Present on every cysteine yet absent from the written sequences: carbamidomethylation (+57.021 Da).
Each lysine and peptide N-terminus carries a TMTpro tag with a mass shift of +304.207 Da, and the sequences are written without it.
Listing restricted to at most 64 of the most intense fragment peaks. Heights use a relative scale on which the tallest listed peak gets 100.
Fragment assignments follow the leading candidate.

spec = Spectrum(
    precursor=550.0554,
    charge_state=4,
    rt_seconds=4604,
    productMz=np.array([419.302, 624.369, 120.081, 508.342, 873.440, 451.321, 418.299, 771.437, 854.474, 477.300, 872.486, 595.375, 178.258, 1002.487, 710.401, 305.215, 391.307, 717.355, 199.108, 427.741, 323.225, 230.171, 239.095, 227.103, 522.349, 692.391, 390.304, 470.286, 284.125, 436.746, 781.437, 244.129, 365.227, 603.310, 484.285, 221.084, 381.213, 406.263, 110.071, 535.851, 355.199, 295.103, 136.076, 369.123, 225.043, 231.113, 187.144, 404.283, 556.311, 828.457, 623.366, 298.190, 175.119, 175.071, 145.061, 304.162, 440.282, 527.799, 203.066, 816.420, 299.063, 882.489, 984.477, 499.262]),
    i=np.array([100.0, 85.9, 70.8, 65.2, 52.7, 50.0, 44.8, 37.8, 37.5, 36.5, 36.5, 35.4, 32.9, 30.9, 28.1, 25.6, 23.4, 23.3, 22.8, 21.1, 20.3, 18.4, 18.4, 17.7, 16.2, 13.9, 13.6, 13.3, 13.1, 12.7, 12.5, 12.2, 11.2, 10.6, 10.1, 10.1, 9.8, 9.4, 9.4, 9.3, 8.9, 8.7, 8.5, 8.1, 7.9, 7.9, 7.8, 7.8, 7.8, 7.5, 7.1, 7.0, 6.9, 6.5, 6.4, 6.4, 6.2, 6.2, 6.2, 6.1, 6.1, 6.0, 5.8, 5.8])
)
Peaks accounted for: 451.321 y1, 508.342 y2, 595.375 y3, 298.190 y3^2+, 710.401 y4, 781.437 y5, 882.489 y6, 406.263 b1, 477.300 b2, 624.369 b3, 771.437 b4, 872.486 b5, 692.391 y4-18, 854.474 b5-18, 145.061 SG internal, 175.071 DS-28 internal, 203.066 DS internal, 244.129 SGV internal, 120.081 Imm-F, 305.215 intact tag
Likeliest peptide: TAFFTISGVSTADSGK
Chance of being right: 99%
Formula: C86[13C]14H159N19[15N]4O31 | Error: +0.1 ppm | Share of listed intensity explained: 46% | Backbone bonds with an ion: 11 of 15 | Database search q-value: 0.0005 | Protein's organism: Mus musculus | Order taken from the database: I6-S10

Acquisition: Material from Mus musculus was analysed. Sample details: material: heart. For digestion, trypsin was used. These are HCD spectra acquired on Orbitrap Fusion Lumos.